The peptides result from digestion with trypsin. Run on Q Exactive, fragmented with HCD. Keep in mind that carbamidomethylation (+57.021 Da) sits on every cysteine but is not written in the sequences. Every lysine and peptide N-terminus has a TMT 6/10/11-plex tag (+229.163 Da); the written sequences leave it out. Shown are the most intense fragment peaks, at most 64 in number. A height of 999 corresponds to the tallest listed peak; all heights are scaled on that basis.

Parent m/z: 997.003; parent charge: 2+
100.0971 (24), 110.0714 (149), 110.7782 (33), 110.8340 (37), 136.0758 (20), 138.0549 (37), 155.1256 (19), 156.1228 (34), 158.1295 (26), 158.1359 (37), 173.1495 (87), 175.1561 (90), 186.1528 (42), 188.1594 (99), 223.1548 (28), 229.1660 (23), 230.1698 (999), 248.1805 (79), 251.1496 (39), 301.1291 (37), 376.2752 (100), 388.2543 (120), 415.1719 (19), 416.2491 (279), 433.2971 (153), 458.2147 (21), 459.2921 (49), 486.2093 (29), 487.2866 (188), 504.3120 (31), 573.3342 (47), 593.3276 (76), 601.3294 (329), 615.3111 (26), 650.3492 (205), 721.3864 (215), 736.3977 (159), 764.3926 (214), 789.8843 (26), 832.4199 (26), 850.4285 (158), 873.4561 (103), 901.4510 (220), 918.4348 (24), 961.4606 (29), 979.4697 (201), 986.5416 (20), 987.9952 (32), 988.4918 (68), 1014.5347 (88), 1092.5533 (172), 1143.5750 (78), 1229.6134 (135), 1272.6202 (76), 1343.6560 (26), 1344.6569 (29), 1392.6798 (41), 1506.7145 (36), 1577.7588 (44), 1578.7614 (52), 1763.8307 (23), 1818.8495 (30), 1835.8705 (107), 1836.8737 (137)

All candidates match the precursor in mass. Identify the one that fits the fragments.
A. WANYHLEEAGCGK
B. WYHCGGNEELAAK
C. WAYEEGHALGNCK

(A)

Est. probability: 99%
Ions assigned: 230.1698 intact tag, 601.3294 b3, 416.2491 b1, 901.4510 b5, 721.3864 y5, 764.3926 b4, 650.3492 y4, 979.4697 y7, 487.2866 b2, 1092.5533 y8, 736.3977 a4, 850.4285 y6, 433.2971 y2, 110.0714 imm. H, 1229.6134 y9, 388.2543 a1, 873.4561 a5, 376.2752 y1, 1014.5347 b6, 1143.5750 b7, 593.3276 y3, 1272.6202 b8, 988.4918 parent-NH3²⁺, 1578.7614 y12+i, 459.2921 a2, 573.3342 a3, 1577.7588 y12, 1392.6798 y10, 251.1496 HL internal, 301.1291 YH internal, 1506.7145 y11, 987.9952 parent-H2O²⁺, 486.2093 ANYH internal, 1344.6569 b9+i, 961.4606 y7-H2O, 223.1548 HL-CO internal, 1343.6560 b9, 615.3111 y9²⁺, 832.4199 y6-H2O, 136.0758 imm. Y, 986.5416 a6, 415.1719 NYH internal